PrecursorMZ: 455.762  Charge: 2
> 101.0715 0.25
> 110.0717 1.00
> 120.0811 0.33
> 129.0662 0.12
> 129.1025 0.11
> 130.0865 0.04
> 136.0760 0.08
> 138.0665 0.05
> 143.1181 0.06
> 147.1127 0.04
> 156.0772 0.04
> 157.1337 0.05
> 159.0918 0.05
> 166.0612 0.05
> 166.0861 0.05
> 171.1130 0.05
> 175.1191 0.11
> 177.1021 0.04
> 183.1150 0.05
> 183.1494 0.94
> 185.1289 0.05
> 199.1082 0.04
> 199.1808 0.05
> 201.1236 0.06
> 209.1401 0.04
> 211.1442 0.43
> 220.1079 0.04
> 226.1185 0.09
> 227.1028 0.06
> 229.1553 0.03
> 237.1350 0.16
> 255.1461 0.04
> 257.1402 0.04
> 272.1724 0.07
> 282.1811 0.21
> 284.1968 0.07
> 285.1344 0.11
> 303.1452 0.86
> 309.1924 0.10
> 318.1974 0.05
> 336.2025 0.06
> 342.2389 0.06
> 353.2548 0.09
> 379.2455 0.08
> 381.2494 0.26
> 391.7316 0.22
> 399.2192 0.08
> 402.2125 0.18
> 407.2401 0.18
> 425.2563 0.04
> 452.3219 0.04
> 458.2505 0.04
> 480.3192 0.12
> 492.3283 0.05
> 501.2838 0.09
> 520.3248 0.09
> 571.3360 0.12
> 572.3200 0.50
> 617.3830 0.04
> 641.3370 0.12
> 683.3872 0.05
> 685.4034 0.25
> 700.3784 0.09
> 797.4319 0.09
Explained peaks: 175.1191 y1 +R | 272.1724 y2 +P | 458.2505 y3 +W | 571.3360 y4 +L | 700.3784 y5 +E | 797.4319 y6 +P | 399.2192 y6^2+ | 211.1442 b2 +LP | 255.1461 y2-NH3 | 183.1494 a2 | 159.0918 W immonium
Top candidate: LPELWPR
Conf.: 0.99
Mods: none
Chemical formula: C44H67N11O10
Theoretical neutral mass: 909.5072 Da
Share of listed intensity explained: 23%
Protein match: HEAT repeat-containing protein 1 homolog (Heatr1, Q9VM75)
Location: 842-848
Residues the ladder does not order: none

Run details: Sample species: Drosophila melanogaster. The enzyme used for digestion was trypsin. MS2 spectra: HCD, acquired on Q Exactive.